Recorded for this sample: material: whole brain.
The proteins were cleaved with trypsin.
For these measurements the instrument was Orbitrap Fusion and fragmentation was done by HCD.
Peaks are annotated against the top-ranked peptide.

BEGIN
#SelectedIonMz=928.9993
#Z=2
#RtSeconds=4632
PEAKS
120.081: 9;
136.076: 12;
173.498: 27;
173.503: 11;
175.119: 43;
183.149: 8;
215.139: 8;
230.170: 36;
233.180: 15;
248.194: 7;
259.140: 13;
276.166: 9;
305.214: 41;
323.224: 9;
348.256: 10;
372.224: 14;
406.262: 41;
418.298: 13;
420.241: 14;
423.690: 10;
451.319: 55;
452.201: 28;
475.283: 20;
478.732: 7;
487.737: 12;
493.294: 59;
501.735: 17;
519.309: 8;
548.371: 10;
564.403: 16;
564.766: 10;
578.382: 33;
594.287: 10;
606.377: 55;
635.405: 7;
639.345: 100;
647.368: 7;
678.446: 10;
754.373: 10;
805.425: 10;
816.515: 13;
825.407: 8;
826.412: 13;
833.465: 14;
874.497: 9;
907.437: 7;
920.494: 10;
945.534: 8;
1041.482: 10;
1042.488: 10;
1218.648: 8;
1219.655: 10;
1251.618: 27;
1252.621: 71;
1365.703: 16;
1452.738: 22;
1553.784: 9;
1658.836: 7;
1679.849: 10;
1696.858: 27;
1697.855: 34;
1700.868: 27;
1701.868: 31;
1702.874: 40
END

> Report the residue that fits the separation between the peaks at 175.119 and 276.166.
The difference is 101.047, which corresponds to threonine (T), residue mass 101.048.

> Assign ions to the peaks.
175.119 y(1)
276.166 y(2)
639.345 y(5)
754.373 y(6)
825.407 y(7)
1041.482 y(9)
1251.618 y(11)
406.262 b(1)
493.294 b(2)
606.377 b(3)
816.515 b(5)
1218.648 b(9)
259.140 y(2)-NH3
372.224 y(3)-NH3
475.283 b(2)-H2O
578.382 a(3)
920.494 parent-NH3++
136.076 immonium Y
305.214 cleaved tag
1042.488 y(9) isotope
1219.655 b(9) isotope

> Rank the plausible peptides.
(tmtpro)-TSLPISEADSYLTR, probability 99%